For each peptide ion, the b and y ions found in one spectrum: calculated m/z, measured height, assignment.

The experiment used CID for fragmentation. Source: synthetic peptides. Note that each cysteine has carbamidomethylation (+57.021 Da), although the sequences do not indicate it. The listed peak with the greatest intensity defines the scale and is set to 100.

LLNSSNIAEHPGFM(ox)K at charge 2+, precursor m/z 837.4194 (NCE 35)
294.15	6	y2
341.22	4	b3
428.25	3	b4
431.20	1	y7^2+
441.22	3	y3
466.72	1	y8^2+
498.24	10	y4
515.28	2	b5
523.26	1	y9^2+
540.28	2	b10^2+
580.28	2	y10^2+
588.80	1	b11^2+
595.29	100	y5
617.31	1	b12^2+
623.80	5	y11^2+
629.33	7	b6
667.31	12	y12^2+
690.85	5	b13^2+
724.34	55	y13^2+
732.35	39	y6
742.41	13	b7
764.37	10	b14^2+
780.88	10	y14^2+
813.45	8	b8
861.39	16	y7
932.43	71	y8
942.49	13	b9
1045.51	18	y9
1079.55	94	b10
1159.56	21	y10
1176.60	3	b11
1233.62	5	b12
1246.59	13	y11
1333.62	11	y12
1380.69	10	b13
1447.66	6	y13
1527.73	6	b14
1560.75	1	y14

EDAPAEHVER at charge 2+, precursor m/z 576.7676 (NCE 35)
175.12	1	y1
245.08	3	b2
304.16	4	y2
316.11	2	b3
335.17	1	y5^2+
370.69	1	y6^2+
375.66	1	b7^2+
403.23	4	y3
413.17	1	b4
419.21	40	y7^2+
425.19	1	b8^2+
454.73	100	y8^2+
484.20	1	b5
489.71	1	b9^2+
512.25	5	y9^2+
540.29	10	y4
613.25	1	b6
669.33	4	y5
740.37	4	y6
750.31	1	b7
837.42	20	y7
849.37	1	b8
908.46	1	y8
978.42	2	b9
1023.49	1	y9

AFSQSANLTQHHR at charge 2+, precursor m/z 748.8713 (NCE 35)
219.11	3	b2
306.14	3	b3
312.18	48	y2
396.22	2	y6^2+
434.20	6	b4
449.24	67	y3
488.76	1	y8^2+
521.24	9	b5
532.27	21	y9^2+
577.30	38	y4
592.27	5	b6
593.29	1	b11^2+
596.30	11	y10^2+
639.82	100	y11^2+
661.82	7	b12^2+
678.34	83	y5
706.32	8	b7
713.35	20	y12^2+
791.43	30	y6
819.40	17	b8
905.47	57	y7
920.45	11	b9
976.51	38	y8
1048.51	11	b10
1063.54	57	y9
1185.56	50	b11
1191.60	6	y10
1278.63	9	y11
1322.62	41	b12

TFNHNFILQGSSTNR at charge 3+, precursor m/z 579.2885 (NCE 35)
175.12	1	y1
239.12	1	y4^2+
249.12	1	b2
289.16	3	y2
311.15	1	y6^2+
363.17	1	b3
375.18	14	y7^2+
381.17	2	b6^2+
390.21	13	y3
431.72	28	y8^2+
437.71	17	b7^2+
477.24	19	y4
488.26	3	y9^2+
494.26	27	b8^2+
500.23	4	b4
558.29	54	b9^2+
561.80	27	y10^2+
564.27	27	y5
586.80	7	b10^2+
614.27	2	b5
621.30	100	y6
630.31	19	b11^2+
673.83	8	b12^2+
687.35	1	y12^2+
724.35	4	b13^2+
744.37	7	y13^2+
749.35	35	y7
761.34	12	b6
781.37	3	b14^2+
862.44	13	y8
874.42	38	b7
975.52	1	y9
987.50	19	b8
1115.56	1	b9
1122.59	1	y10
1172.58	1	b10
1236.63	1	y11